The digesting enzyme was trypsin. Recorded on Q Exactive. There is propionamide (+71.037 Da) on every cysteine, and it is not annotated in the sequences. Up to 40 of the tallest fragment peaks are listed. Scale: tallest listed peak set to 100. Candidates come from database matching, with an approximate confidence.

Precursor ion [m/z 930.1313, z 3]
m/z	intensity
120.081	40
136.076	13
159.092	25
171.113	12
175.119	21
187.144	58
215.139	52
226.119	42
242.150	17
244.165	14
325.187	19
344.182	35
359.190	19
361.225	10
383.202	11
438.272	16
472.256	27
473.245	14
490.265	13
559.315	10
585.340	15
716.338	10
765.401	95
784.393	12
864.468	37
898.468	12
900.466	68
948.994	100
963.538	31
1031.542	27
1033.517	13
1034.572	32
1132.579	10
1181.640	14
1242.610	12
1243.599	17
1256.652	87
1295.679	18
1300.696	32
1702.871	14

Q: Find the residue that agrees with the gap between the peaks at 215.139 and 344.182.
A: Delta = 129.043; match: glutamate (E) (residue mass 129.043).

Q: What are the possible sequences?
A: TLEWSTSSPPPFYNFAVVPQIHDR
Confidence: 99%
Runners-up: none

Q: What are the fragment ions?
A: {"immonium F": 120.08, "immonium Y": 136.08, "immonium W": 159.09, "y1+": 175.12, "a2+": 187.14, "b2+": 215.14, "int PQ": 226.12, "int VPQ": 325.19, "b3+": 344.18, "y6++": 383.20, "int VPQI": 438.27, "int PPPFYN": 716.34, "y6+": 765.40, "y7+": 864.47, "y15++": 900.47, "y16++": 948.99, "y8+": 963.54, "y9+": 1034.57, "y10+": 1181.64, "y11+": 1295.68, "y14+": 1702.87}
Looks chimeric with: LGAFTLPQPEFVSLPDK (2+, m/z 930.01): b2+ 171.11, b3+ 242.15, y3+ 359.19, b5+ 490.27, y9+ 1031.54, y11+ 1256.65, b12+ 1300.70